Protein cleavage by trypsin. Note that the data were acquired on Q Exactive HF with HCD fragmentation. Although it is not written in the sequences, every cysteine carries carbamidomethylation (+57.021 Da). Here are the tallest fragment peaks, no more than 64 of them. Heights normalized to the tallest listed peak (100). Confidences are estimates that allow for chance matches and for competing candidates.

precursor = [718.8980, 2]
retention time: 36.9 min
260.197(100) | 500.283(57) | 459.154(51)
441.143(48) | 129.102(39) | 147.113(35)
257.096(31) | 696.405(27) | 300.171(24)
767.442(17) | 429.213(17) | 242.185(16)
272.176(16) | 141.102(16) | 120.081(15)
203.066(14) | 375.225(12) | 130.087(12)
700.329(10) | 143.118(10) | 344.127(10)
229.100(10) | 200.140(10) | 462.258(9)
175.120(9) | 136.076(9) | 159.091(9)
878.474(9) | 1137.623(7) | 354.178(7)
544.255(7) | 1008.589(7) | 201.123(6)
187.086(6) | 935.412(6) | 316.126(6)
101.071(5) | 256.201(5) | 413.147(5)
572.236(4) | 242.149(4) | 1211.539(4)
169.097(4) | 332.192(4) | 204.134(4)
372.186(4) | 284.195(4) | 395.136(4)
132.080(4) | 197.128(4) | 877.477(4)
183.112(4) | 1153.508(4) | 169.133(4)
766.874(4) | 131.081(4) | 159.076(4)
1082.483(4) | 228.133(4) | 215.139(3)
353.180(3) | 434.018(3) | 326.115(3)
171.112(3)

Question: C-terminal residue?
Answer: Lysine, K.

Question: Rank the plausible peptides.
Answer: LWELQAPVPAGQK
Confidence: firm

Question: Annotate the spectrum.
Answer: 101.071 Q immonium, 129.102 y1-H2O, 130.087 y1-NH3, 147.113 y1, 159.091 W immonium, 272.176 a2, 300.171 b2, 332.192 y3, 354.178 int PAGQ, 429.213 b3, 500.283 y5, 696.405 y7, 767.442 y8, 878.474 y9-NH3, 1008.589 y10, 1137.623 y11

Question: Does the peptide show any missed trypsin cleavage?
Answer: No, none.

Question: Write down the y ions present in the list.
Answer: y1, y3, y5, y7, y8, y10 and y11.

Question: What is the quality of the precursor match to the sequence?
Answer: That is an error of -0.6 ppm, since the calculated m/z is 718.8985.

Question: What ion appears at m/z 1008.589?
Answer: The peak at m/z 1008.589 comes from y10, that is, the last 10 residues (LQAPVPAGQK), charge 1+.